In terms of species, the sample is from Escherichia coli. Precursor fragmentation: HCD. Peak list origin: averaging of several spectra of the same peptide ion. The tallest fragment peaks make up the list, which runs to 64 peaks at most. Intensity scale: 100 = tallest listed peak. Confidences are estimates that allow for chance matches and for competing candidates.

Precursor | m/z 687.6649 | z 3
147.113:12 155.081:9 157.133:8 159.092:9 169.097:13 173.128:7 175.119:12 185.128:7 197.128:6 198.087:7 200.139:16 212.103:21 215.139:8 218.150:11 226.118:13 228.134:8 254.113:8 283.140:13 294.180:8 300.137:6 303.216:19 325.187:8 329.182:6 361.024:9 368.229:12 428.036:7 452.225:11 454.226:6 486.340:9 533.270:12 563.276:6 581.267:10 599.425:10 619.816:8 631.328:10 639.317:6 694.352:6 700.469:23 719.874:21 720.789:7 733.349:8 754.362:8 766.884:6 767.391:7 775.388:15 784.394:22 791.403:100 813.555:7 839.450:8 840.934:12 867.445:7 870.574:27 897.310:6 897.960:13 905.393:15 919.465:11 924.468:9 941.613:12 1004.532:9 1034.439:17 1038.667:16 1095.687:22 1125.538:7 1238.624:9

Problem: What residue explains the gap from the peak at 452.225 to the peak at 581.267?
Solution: It works out to 129.042, which fits glutamate (E) (residue mass 129.043).

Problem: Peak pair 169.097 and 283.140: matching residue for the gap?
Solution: That is a gap of 114.043, so it matches asparagine (N) (residue mass 114.043).

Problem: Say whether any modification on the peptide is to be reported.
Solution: Yes. Present: phosphorylation on H10.

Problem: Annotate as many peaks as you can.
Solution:
175.119	y1 +R
452.225	y3 +YN
581.267	y4 +E
694.352	y5 +L
791.403	y6 +P
919.465	y7 +Q
169.097	b2 +AP
283.140	b3 +N
325.187	int. PNI
454.226	int. PNIE

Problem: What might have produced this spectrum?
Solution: APNIESIISH[Phospho]QPLEYNR, probability 99%

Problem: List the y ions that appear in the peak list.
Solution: y1, y3, y4, y5, y6 and y7.

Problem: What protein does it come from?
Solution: Adenylate cyclase (cyaA, P00936), residues 470 to 486.